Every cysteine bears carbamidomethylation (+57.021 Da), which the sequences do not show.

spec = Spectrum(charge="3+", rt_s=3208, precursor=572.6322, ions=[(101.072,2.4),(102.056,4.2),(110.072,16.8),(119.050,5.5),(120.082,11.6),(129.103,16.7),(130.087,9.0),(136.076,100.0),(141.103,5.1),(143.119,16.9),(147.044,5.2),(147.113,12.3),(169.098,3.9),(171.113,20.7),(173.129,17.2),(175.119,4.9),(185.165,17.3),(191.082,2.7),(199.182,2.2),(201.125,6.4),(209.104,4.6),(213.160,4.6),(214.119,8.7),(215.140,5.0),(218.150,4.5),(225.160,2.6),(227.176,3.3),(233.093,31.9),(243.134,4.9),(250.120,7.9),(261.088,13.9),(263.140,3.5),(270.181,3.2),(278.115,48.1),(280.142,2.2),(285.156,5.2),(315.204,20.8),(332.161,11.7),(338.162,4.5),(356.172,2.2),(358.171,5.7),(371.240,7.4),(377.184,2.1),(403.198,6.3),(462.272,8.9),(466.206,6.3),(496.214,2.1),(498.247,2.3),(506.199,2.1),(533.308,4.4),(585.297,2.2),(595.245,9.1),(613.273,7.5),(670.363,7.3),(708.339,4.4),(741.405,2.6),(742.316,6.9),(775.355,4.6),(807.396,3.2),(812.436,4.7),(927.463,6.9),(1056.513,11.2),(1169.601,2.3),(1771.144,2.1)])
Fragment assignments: y1 +K (147.11); y2 +A (218.15); y3 +P (315.20); y4 +F (462.27); y5 +A (533.31); y6 +H (670.36); y7 +A (741.41); y8 +A (812.44); y9 +D (927.46); y10 +E (1056.51); y11 +I (1169.60); y11²⁺ (585.30); b2 +YN (278.12); b3 +V (377.18); y1-H2O (129.10); y1-NH3 (130.09); y2-NH3 (201.13); b2-NH3 (261.09); a2 (250.12); PA-CO internal (141.10); VA-CO internal (143.12); PA internal (169.10); VA internal (171.11); VI-CO internal (185.17); AH internal (209.10); VI internal (213.16); NV internal (214.12); IE-CO internal (215.14); IE internal (243.13); VAV internal (270.18); AAH internal (280.14); NVA internal (285.16); HAF internal (356.17); imm(E) (102.06); imm(H) (110.07); imm(F) (120.08); imm(Y) (136.08)
Proposed sequence: YNVAVIEDAAHAFPAK
Match probability: 99%
Runners-up: none
Molecular formula: C79H118N20O23
Precursor mass error: +4.0 ppm
Explained intensity: 72%
Backbone bonds with an ion: 13 of 15
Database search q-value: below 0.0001

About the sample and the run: Recorded for this sample: material: cell pellet. Enzyme used for proteolysis: trypsin. The instrument used was Q Exactive.